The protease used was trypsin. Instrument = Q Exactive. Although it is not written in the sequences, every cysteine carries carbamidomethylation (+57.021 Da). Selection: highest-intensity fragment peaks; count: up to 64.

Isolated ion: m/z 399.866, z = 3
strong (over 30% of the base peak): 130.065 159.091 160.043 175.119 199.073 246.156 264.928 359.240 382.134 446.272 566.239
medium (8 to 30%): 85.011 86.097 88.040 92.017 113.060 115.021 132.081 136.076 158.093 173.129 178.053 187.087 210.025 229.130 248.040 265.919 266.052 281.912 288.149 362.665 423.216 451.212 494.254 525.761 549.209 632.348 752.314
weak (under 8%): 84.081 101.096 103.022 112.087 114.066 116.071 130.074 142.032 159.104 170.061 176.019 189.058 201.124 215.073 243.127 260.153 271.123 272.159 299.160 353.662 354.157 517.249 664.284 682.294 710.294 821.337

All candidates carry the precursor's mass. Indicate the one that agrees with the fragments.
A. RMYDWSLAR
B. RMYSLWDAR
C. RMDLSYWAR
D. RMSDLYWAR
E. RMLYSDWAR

A, that is, RMYDWSLAR.

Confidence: high, 99%
Ion assignments:
175.119  y1 +R
246.156  y2 +A
359.240  y3 +L
446.272  y4 +S
632.348  y5 +W
288.149  b2 +RM
451.212  b3 +Y
566.239  b4 +D
752.314  b5 +W
158.093  y1-NH3
229.130  y2-NH3
271.123  b2-NH3
549.209  b4-NH3
821.337  b6-H2O
260.153  a2
423.216  a3
173.129  internal SL-CO
201.124  internal SL
272.159  internal SLA
86.097  Imm-L/I
88.040  Imm-D
112.087  Imm-R-NH3
136.076  Imm-Y
159.091  Imm-W